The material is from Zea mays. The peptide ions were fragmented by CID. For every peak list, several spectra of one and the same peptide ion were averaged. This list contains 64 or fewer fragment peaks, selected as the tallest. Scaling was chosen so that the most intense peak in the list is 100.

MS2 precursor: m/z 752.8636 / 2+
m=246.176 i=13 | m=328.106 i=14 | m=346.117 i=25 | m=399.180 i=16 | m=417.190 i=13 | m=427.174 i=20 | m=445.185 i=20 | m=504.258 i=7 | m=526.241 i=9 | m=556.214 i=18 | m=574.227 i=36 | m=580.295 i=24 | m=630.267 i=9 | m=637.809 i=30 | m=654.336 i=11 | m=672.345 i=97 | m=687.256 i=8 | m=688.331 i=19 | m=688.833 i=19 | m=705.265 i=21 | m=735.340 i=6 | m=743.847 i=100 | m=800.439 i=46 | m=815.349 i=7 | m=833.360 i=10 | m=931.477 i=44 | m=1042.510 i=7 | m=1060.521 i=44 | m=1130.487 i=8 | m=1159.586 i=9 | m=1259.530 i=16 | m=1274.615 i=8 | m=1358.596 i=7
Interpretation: ETDVEMKPAEEVK
Conf.: 99%
Modified residues: none
Chemical formula: C63H105N15O25S
Share of listed intensity explained: 97%
Bond coverage: 11 of 12
Residues whose order the peaks leave open: P8-A9
Peak annotations: 743.847 -> prec-H2O 2+, 672.345 -> y6, 800.439 -> y7, 1060.521 -> y9, 931.477 -> y8, 574.227 -> b5, 637.809 -> y11 2+, 346.117 -> b3, 580.295 -> y10 2+, 705.265 -> b6, 445.185 -> b4, 427.174 -> b4-H2O, 688.833 -> y12 2+ M+1, 688.331 -> y12 2+, 556.214 -> b5-H2O, 1259.530 -> b11, 328.106 -> b3-H2O, 417.190 -> a4, 246.176 -> y2, 654.336 -> y6-H2O, 833.360 -> b7, 526.241 -> internal-PAEEV, 1159.586 -> y10, 630.267 -> b11 2+, 687.256 -> b6-H2O, 1274.615 -> y11, 1130.487 -> b10, 504.258 -> y4, 815.349 -> b7-H2O, 1042.510 -> y9-H2O, 1358.596 -> b12